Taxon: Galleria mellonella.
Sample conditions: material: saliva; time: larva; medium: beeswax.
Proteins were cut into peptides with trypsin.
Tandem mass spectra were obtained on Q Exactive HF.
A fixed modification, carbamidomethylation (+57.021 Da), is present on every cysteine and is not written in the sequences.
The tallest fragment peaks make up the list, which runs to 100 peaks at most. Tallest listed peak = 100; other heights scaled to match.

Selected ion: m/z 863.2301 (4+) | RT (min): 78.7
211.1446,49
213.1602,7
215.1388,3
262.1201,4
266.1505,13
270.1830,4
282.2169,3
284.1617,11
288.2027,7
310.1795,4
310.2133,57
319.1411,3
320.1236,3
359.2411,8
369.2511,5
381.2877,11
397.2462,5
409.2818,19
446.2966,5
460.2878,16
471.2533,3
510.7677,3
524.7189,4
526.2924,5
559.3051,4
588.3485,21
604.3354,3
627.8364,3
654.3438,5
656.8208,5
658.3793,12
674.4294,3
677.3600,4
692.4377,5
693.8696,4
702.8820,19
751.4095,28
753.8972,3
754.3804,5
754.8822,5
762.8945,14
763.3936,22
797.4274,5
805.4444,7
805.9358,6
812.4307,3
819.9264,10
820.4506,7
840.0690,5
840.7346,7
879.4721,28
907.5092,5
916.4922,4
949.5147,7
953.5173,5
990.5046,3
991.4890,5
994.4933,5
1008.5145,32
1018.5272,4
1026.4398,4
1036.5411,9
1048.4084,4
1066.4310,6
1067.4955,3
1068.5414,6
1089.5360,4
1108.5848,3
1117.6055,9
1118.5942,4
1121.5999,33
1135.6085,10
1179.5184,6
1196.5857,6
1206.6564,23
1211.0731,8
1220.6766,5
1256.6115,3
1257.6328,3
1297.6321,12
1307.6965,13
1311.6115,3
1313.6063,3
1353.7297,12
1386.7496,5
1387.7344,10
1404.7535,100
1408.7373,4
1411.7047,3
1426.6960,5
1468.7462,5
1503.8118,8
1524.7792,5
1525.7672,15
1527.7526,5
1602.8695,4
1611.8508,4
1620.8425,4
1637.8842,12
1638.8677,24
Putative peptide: VLGNSLVHESVAFNGIPLVVPSVLEQYQTALR (99%)
Monoisotopic mass: 3448.8718 Da; Explained intensity: 70%; Backbone bonds with an ion: 24 of 31; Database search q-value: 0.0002; Observed mass: 3448.891 Da; Stretches of unproven order: N4-S5, L6-E9, N14-G15, P17-L18, L31-R32
Peaks accounted for: internal-IP 211.1446; b2 213.1602; internal-FN 262.1201; internal-VPS-H2O 266.1505; b3 270.1830; internal-VPS 284.1617; y2 288.2027; internal-PLV 310.2133; internal-FNG 319.1411; y3 359.2411; internal-PSVL 397.2462; internal-PLVV 409.2818; y4 460.2878; b5 471.2533; b11-H2O^2+ 559.3051; y5 588.3485; y11^2+ 654.3438; b13^2+ 677.3600; y12-H2O^2+ 693.8696; y12^2+ 702.8820; y6 751.4095; b15-H2O^2+ 753.8972; b15-NH3^2+ 754.3804; b15-NH3^2+ isotope 754.8822; b15^2+ 762.8945; b15^2+ isotope 763.3936; y7 879.4721; b9 949.5147; y8-H2O 990.5046; y8-NH3 991.4890; y8 1008.5145; b10-H2O 1018.5272; b10 1036.5411; y31^3+ 1117.6055; b11-NH3 1118.5942; y9 1121.5999; b11 1135.6085; b12 1206.6564; y10 1220.6766; y11 1307.6965; b13 1353.7297; y12-H2O 1386.7496; y12-NH3 1387.7344; y12 1404.7535; y13 1503.8118; b15 1524.7792; y14 1602.8695; b16-NH3 1620.8425; b16 1637.8842